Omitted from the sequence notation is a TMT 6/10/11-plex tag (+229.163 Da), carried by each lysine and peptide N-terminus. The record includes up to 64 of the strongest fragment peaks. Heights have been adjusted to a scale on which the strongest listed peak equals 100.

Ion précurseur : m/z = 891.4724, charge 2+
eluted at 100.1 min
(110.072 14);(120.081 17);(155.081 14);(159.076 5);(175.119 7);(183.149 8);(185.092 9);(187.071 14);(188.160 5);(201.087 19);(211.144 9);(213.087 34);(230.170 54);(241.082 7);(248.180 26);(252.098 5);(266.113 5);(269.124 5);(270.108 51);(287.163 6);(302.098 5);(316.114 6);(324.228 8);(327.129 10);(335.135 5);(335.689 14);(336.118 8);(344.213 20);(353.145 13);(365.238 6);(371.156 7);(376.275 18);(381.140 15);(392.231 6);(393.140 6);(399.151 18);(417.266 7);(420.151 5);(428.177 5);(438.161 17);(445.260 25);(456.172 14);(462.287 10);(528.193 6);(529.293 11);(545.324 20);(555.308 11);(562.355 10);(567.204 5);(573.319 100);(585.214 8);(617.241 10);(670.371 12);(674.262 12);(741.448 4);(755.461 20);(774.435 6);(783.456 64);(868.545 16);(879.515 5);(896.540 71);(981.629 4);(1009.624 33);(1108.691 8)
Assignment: NTQPLLLVGPDGEEA
Confidence: 99%
Next best: n/a
Mods: only the fixed ones; Elemental formula: C75[13C]4H129N18[15N]O27; Monoisotopic mass: 1780.9410 Da; Precursor error: -6.0 ppm; Source protein: Tripartite motif-containing protein 72 (TRIM72, A0A5F5PUG7); Position in protein: 463-477; Taxon: Equus caballus
Peak identities: 617.241: y6+, 674.262: y7+, 344.213: b1+, 445.260: b2+, 573.319: b3+, 670.371: b4+, 783.456: b5+, 896.540: b6+, 1009.624: b7+, 1108.691: b8+, 201.087: y2-H2O+, 555.308: b3-H2O+, 879.515: b6-NH3+, 417.266: a2+, 545.324: a3+, 755.461: a5+, 868.545: a6+, 981.629: a7+, 155.081: internal GP, 159.076: internal GE-CO, 183.149: internal PL-CO, 185.092: internal PD-CO, 187.071: internal GE, 211.144: internal PL, 213.087: internal PD, 270.108: internal GPD, 302.098: internal DGE, 316.114: internal GEE, 324.228: internal PLL, 327.129: internal GPDG, 399.151: internal PDGE, 528.193: internal PDGEE, 230.170: whole tag

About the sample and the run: Sampled organism(s): Equus caballus. Sample conditions: strain: Thoroughbred; material: gluteus medius muscle; mixed groups: 5 RER-susceptible and 5 control horses in one TMT11 multiplex. Cleavage enzyme: trypsin. The mass spectrometer was Q Exactive HF.